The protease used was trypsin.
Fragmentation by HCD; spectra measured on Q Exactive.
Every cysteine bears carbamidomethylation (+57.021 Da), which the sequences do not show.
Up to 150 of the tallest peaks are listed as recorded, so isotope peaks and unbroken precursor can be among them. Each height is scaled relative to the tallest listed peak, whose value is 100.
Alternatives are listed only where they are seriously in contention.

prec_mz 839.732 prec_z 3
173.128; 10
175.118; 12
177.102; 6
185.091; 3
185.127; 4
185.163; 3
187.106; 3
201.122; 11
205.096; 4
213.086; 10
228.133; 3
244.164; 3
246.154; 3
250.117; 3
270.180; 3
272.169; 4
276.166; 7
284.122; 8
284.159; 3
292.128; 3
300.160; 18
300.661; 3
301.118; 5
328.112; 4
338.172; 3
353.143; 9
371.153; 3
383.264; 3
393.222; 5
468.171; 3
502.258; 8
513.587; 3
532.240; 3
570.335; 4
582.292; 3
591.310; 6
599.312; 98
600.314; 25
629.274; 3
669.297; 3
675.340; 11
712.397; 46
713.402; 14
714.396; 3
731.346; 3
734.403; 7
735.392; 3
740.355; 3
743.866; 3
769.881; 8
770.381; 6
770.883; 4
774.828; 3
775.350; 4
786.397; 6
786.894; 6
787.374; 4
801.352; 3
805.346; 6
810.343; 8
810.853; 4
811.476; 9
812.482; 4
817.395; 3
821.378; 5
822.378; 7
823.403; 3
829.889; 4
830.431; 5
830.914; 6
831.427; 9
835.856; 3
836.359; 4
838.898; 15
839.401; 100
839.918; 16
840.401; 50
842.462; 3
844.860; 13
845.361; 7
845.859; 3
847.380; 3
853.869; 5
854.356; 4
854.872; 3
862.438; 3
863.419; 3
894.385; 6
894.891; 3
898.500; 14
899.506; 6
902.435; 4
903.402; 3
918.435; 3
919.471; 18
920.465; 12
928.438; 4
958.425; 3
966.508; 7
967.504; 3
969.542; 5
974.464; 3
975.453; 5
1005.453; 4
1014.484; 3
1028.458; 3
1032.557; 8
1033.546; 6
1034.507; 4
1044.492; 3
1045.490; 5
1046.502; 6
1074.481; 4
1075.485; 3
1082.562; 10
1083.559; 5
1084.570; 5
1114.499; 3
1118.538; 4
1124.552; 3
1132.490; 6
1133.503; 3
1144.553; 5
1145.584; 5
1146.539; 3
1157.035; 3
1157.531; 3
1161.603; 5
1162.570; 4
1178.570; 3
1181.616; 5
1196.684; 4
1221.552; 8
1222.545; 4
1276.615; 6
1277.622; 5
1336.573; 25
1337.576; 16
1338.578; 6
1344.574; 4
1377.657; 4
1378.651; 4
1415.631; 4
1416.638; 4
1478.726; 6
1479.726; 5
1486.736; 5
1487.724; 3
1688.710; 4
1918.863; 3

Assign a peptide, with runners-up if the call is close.
GFSSSTTHPTAFDPDASVLPPETR
Confidence: very high
Also possible: none close

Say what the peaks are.
y1 (175.118), a2 (177.102), int DP-CO (185.091), int SV (187.106), b2 (205.096), int DP (213.086), y2 (276.166), int PDA (284.122), b3 (292.128), y5 2+ (300.160), y5 2+ isotope (300.661), int DPD (328.112), int PDAS (371.153), y4 (502.258), int PTAFD (532.240), y5-NH3 (582.292), y11 2+ (591.310), y5 (599.312), y5 isotope (600.314), y6 (712.397), y6 isotope (713.402), b15 2+ (774.828), b16-H2O 2+ (801.352), b8 (805.346), b16 2+ (810.343), y7 (811.476), y7 isotope (812.482), b17-H2O 2+ (844.860), b17-H2O 2+ isotope (845.361), b17-H2O 2+ 2nd isotope (845.859), b17 2+ (853.869), b18-H2O 2+ (894.385), b18-H2O 2+ isotope (894.891), y8 (898.500), y8 isotope (899.506), b18 2+ (903.402), y9 (969.542), b11 (1074.481), b11 isotope (1075.485), y10 (1084.570), y22 2+ (1157.035), y22 2+ isotope (1157.531), y11 (1181.616), b12 (1221.552), b13 (1336.573), b13 isotope (1337.576), b13 2nd isotope (1338.578), b14-H2O (1415.631), b14-H2O isotope (1416.638), b17-H2O (1688.710), b19 (1918.863)

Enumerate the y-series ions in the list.
y1, y2, y4, y5, y6, y7, y8, y9, y10, y11 and y22.